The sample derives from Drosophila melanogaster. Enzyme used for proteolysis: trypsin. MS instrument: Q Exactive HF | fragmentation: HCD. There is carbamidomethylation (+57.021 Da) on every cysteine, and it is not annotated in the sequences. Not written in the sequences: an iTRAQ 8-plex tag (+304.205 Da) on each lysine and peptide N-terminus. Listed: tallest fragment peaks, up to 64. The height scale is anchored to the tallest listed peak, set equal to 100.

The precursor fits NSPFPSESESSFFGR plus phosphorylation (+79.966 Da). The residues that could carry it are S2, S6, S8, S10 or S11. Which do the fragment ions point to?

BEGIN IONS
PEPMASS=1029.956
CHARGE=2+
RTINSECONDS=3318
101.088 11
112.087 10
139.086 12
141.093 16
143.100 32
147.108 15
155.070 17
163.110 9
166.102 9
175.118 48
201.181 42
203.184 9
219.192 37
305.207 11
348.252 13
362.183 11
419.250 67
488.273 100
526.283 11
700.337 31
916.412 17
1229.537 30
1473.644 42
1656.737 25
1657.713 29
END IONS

Localized to S2: NS[+79.9663]PFPSESESSFFGR. The evidence from y11 at 1229.537 and y13 at 1473.644 fits S2 and not S6. Ion(s) y8 at 916.412, y11 at 1229.537 and y13 at 1473.644: match for S2, no match for S8. The fragment evidence, y6 at 700.337, y11 at 1229.537 and y13 at 1473.644, agrees with S2 but not with S10.

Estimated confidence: 0.99
Labelled peaks:
| m/z | ion |
|---|---|
| 175.118 | y1 |
| 700.337 | y6 |
| 916.412 | y8 |
| 1229.537 | y11 |
| 1473.644 | y13 |
| 419.250 | b1 |
| 362.183 | y3-NH3 |
| 488.273 | b2-H3PO4 |
| 112.087 | immonium R-NH3 |